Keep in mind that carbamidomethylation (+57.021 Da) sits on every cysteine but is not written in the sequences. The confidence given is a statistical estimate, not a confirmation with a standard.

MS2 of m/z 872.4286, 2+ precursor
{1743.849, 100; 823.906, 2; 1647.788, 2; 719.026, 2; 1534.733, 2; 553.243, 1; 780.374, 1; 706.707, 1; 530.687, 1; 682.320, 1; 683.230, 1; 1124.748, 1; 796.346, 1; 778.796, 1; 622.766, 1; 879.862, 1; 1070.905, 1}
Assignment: PP[+15.9949]GPMGPPGLAGPPGESGR [weak] / PPGPM[+15.9949]GPPGLAGPPGESGR [very weak]
Fragment annotation, taking the likeliest candidate:
- prec, 1743.849
- y18²⁺, 823.906
- b6, 553.243
- y7-NH3, 682.320

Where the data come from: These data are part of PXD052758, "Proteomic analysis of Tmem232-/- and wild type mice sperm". Derived from Mus musculus. Recorded for this sample: material: sperm from caudal epididymis; time: 8 weeks old; multiplexed genotypes: Tmem232 knockout and wild type. Digestion enzyme: trypsin. The data come from timsTOF Pro. The software merged each recognised isotope cluster into one peak at charge 1.